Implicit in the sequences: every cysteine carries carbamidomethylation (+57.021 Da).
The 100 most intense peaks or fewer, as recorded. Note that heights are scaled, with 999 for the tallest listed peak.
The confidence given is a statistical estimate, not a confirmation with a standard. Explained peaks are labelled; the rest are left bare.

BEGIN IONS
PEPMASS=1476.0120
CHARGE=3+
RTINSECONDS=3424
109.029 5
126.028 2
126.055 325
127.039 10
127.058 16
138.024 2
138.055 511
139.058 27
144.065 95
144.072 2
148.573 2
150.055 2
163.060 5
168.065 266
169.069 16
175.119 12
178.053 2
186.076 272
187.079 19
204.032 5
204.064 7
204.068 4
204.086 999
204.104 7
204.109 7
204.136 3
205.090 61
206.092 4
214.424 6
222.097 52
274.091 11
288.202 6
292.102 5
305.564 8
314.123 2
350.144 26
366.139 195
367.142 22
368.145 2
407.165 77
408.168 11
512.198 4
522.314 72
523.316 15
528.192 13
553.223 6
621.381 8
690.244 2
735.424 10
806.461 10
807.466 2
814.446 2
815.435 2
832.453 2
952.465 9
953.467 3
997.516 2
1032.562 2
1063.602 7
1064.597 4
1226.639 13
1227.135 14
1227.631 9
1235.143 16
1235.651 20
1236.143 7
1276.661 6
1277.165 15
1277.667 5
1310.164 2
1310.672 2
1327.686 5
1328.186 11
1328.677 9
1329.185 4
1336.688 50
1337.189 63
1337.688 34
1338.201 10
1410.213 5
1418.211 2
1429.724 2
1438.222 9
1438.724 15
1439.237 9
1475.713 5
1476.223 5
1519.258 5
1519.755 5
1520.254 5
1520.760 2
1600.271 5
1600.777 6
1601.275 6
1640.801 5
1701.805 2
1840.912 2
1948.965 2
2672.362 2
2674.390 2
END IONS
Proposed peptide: no confident match

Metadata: The sample was sourced from Mus musculus. Conditions of this sample: treatment: pulsed SILAC heavy lysine diet. Proteolytic enzyme: trypsin. Fragmentation by HCD.